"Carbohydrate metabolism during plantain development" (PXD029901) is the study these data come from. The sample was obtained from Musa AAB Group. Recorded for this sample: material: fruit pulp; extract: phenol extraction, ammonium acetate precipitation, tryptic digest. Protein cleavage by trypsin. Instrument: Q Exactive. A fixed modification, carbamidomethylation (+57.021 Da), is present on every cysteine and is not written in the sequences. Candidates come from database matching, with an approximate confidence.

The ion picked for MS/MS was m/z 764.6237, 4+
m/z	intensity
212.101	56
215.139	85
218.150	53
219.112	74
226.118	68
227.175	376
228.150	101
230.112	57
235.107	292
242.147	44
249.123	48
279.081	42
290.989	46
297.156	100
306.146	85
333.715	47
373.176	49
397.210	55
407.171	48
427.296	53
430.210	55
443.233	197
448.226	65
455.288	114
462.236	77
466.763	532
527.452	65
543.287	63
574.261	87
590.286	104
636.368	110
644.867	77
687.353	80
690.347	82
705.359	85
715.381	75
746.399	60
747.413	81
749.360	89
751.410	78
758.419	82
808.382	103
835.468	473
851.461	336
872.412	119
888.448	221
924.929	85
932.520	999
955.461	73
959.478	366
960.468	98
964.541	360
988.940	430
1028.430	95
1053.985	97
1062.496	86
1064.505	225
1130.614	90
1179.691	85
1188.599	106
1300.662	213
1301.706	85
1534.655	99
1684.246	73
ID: YAAGVKDMLDCYFKGQEFPAQNYIVK [0.90]
Modified residues: only the fixed ones
Elemental formula: C140H207N33O40S2
Calculated mass: 3054.4620 Da
Precursor mass error: +1.2 ppm
Share of listed intensity explained: 44%
Bonds covered: 11 of 25
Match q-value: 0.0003
Residues whose order the peaks leave open: Y1-A2, G4-V5, K6-D7, M8-L9, C11-F13, K14-E17, A20-Q21, N22-K26
Assigned peaks: 235.107 (b2), 297.156 (internal-PAQ), 306.146 (b3), 462.236 (b5), 466.763 (y8^2+), 574.261 (internal-PAQNY), 636.368 (y5), 687.353 (b7-H2O), 705.359 (b7), 747.413 (y6-NH3), 835.468 (y7), 932.520 (y8), 988.940 (b17^2+), 1053.985 (y17^2+), 1062.496 (b18^2+), 1064.505 (b10), 1534.655 (b13)